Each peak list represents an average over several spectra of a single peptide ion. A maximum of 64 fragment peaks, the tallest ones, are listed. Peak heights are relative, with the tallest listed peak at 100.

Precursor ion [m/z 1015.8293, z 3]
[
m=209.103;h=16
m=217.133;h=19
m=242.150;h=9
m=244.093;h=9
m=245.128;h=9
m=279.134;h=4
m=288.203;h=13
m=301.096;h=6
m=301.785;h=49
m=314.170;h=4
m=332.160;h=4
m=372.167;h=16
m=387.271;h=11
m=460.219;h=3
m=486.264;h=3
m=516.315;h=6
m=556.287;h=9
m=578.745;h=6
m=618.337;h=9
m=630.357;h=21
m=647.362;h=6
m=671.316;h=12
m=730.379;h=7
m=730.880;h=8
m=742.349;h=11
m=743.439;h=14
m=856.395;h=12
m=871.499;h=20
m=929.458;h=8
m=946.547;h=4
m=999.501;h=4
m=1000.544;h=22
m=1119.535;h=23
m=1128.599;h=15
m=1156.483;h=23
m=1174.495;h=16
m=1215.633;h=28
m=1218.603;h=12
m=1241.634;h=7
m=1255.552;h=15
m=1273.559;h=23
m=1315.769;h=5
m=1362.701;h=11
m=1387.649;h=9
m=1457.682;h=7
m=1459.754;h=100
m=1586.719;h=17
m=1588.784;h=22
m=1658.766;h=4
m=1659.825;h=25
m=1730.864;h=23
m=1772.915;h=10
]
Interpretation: AHYIADANC[Carbamidomethyl]GTVIAEPFSQEQLNEVLR
How sure: firm
Alternatives: none in contention
Chemical formula: C132H205N37O44S
Organism: Escherichia coli
Stretches of unproven order: A1-H2, I4-A5, C9-T11, L26-R27
Explained peaks:
[
m=209.103;h=16 b2
m=217.133;h=19 internal-PF-CO
m=242.150;h=9 internal-QL
m=244.093;h=9 internal-NE
m=245.128;h=9 internal-PF
m=279.134;h=4 unassigned
m=288.203;h=13 y2
m=301.096;h=6 unassigned
m=301.785;h=49 unassigned
m=314.170;h=4 internal-IAE
m=332.160;h=4 internal-PFS
m=372.167;h=16 b3
m=387.271;h=11 y3
m=460.219;h=3 internal-PFSQ
m=486.264;h=3 unassigned
m=516.315;h=6 y4
m=556.287;h=9 b5
m=578.745;h=6 b11-H2O++
m=618.337;h=9 unassigned
m=630.357;h=21 y5
m=647.362;h=6 unassigned
m=671.316;h=12 b6
m=730.379;h=7 y12++
m=730.880;h=8 y12++ isotope
m=742.349;h=11 b7
m=743.439;h=14 y6
m=856.395;h=12 b8
m=871.499;h=20 y7
m=929.458;h=8 unassigned
m=946.547;h=4 unassigned
m=999.501;h=4 unassigned
m=1000.544;h=22 y8
m=1119.535;h=23 unassigned
m=1128.599;h=15 y9
m=1156.483;h=23 b11-H2O
m=1174.495;h=16 b11
m=1215.633;h=28 y10
m=1218.603;h=12 unassigned
m=1241.634;h=7 unassigned
m=1255.552;h=15 b12-H2O
m=1273.559;h=23 b12
m=1315.769;h=5 unassigned
m=1362.701;h=11 y11
m=1387.649;h=9 unassigned
m=1457.682;h=7 b14
m=1459.754;h=100 y12
m=1586.719;h=17 b15
m=1588.784;h=22 y13
m=1658.766;h=4 unassigned
m=1659.825;h=25 y14
m=1730.864;h=23 unassigned
m=1772.915;h=10 y15
]

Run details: Species sampled: Escherichia coli. How were the ions fragmented? By HCD.